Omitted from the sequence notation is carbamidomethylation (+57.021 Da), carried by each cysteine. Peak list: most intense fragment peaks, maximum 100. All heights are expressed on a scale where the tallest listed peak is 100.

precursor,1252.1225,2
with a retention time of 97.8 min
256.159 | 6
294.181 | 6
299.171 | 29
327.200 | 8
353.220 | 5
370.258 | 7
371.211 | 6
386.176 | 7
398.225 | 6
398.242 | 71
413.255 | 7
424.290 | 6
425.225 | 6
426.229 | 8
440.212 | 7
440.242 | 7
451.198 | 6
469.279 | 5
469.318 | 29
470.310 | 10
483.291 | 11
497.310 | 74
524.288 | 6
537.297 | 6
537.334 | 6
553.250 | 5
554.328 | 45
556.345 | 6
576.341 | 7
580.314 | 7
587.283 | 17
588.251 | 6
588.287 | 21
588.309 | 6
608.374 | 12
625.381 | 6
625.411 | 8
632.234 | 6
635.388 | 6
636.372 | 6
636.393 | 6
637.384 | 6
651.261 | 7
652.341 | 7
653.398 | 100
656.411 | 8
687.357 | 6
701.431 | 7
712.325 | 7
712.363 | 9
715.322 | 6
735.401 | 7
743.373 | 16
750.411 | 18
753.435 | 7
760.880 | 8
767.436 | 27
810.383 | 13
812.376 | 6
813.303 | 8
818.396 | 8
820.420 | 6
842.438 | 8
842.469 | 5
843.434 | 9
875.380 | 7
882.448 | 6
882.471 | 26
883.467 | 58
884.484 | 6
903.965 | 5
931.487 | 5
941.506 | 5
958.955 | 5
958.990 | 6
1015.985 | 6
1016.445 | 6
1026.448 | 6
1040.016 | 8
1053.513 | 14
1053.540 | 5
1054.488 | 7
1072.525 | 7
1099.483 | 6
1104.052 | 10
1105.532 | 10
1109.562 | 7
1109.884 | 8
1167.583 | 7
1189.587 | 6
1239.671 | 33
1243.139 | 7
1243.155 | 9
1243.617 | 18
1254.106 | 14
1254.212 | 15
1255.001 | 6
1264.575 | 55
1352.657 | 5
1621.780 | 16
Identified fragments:
* 294.181 = y2
* 425.225 = y3
* 588.287 = y4
* 687.357 = y5
* 818.396 = y6
* 1264.575 = y10
* 1621.780 = y13
* 1053.513 = y18²⁺
* 398.242 = b4
* 497.310 = b5
* 554.328 = b6
* 653.398 = b7
* 767.436 = b8
* 882.471 = b9
* 1239.671 = b12
* 537.297 = b6-NH3
* 635.388 = b7-H2O
* 636.372 = b7-NH3
* 750.411 = b8-NH3
* 1109.562 = b11-NH3
* 1243.139 = precursor-H2O²⁺
* 1243.617 = precursor-NH3²⁺
Leading candidate: GVQIVGVNDPFIPADYMVYMFK, 99%
Modified residues: none
Molecular formula: C118H175N25O31S2
Theoretical neutral mass: 2502.2327 Da
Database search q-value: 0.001
Protein match: Glyceraldehyde-3-phosphate dehydrogenase (EDS130_LOCUS20354, A0A814G483)
Neutral mass: 2502.230 Da
Peptide ends: one end was not made by the enzyme

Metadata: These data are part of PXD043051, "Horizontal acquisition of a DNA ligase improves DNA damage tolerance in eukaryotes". Sample species: Adineta vaga. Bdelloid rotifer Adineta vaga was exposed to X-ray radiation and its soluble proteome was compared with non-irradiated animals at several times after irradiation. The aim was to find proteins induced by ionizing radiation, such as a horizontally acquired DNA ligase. Recorded for this sample: material: whole animal soluble protein extract. Enzymatic digestion was performed using trypsin. These spectra were measured on timsTOF Pro.